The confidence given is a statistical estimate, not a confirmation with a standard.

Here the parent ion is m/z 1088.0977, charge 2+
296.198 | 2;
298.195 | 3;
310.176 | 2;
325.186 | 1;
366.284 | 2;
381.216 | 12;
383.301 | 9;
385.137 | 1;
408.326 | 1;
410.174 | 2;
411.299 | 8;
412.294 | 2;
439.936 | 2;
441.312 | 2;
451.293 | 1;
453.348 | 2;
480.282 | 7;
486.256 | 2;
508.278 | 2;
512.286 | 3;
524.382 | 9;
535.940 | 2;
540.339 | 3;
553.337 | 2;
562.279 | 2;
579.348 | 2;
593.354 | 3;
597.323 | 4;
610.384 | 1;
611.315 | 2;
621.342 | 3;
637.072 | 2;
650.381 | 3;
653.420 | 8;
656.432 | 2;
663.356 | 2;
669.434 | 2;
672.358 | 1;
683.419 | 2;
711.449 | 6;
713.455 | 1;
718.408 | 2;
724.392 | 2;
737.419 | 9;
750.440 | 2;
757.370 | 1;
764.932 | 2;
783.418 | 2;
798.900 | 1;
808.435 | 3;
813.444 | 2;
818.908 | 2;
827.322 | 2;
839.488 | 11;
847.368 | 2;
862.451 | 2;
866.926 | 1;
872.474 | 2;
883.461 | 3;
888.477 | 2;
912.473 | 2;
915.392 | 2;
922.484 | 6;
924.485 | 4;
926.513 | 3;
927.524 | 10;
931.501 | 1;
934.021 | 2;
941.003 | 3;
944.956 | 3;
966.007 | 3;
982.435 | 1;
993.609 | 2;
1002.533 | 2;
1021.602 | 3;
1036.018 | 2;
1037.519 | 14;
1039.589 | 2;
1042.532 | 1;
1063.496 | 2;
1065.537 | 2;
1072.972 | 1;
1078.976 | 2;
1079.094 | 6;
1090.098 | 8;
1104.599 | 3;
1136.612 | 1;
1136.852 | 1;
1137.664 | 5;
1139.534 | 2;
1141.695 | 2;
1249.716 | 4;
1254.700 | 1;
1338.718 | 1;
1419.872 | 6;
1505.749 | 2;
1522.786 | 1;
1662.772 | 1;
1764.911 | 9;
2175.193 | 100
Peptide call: LIAILEGESLVNDASGLVAYK (confidence 99%)
Mods: none
Calculated monoisotopic mass: 2174.1835 Da
Intensity explained: 55%
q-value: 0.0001
Observed mass: 2174.181 Da
Residues whose order the peaks leave open: L1-I4, G7-E8, N12-A14, Y20-K21
Peak identities: parent 2175.193, y10 1037.519, y3 381.216, b8 839.488, a4 383.301, b5 524.382, y17 1764.911, y7 737.419, b4 411.299, b6 653.420, y4 480.282, parent-H2O++ 1079.094, b9 926.513, b10-H2O 1021.602, y6 650.381, y19-H2O++ 966.007, y5 593.354, y2 310.176, b10 1039.589, y15-NH3 1505.749, y15 1522.786, y11 1136.612

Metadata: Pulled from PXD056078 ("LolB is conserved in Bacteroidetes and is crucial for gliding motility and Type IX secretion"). Sample from Flavobacterium johnsoniae. Proteins were proteolysed with trypsin. Instrument used: timsTOF Pro.